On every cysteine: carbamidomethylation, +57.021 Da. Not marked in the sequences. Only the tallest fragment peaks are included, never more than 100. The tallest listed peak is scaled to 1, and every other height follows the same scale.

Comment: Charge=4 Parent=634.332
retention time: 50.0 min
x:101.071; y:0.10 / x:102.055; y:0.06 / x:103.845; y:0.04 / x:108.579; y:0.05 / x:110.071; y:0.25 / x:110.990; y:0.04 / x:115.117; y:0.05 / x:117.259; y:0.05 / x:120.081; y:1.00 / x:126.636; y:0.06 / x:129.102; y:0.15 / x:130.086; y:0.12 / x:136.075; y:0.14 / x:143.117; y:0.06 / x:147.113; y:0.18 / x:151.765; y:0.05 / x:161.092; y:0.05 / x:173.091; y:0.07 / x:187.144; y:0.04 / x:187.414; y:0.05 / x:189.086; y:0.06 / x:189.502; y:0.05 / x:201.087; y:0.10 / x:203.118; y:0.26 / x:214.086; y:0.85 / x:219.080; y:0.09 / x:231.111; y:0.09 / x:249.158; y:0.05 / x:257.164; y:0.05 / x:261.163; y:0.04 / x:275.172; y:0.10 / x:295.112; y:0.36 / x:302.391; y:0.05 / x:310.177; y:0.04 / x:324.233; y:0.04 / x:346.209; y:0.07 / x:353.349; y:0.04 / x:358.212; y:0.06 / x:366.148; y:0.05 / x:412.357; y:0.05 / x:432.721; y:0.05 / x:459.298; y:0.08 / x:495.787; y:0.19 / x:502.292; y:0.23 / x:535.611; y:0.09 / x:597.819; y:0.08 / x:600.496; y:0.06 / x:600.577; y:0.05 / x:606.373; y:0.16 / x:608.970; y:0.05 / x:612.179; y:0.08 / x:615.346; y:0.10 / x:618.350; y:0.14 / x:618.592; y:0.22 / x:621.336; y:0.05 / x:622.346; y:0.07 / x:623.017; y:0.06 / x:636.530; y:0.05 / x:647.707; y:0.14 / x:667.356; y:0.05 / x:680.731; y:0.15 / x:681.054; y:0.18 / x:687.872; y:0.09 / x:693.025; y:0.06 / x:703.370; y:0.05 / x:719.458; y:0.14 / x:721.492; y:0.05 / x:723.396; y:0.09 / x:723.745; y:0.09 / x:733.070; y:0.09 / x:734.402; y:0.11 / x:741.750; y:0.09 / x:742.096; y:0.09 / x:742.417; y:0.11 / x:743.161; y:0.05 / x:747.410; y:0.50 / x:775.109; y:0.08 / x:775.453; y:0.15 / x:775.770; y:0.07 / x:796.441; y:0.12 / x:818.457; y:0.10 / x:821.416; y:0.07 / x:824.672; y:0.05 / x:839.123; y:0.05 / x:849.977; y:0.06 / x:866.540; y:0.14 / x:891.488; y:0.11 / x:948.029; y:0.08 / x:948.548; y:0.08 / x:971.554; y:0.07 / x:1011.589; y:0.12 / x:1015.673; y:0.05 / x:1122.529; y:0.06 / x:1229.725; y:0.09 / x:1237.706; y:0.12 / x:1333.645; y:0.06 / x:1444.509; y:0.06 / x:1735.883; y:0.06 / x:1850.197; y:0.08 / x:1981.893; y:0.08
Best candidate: FM(ox)AEVGTNRGLLPEHFLFLAQK - very high, 99%
Modified residues: oxidation on M2
Calculated mass: 2533.3152 Da
Species: Homo sapiens
Peak identities: 147.11 y1; 275.17 y2; 346.21 y3; 459.30 y4; 606.37 y5; 719.46 y6; 502.29 y8(2+); 615.35 y10(2+); 647.71 y17(3+); 680.73 y18(3+); 723.75 y19(3+); 747.41 y20(3+); 796.44 y21(3+); 295.11 b2; 366.15 b3; 129.10 y1-18; 130.09 y1-17; 257.16 y2-18; 1011.59 y18-18(2+); 324.23 int LLP; 101.07 imm(Q); 102.06 imm(E); 110.07 imm(H); 120.08 imm(F)

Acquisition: The biological source of the sample is Homo sapiens. Proteolysis: trypsin. Peptide fragmentation: HCD.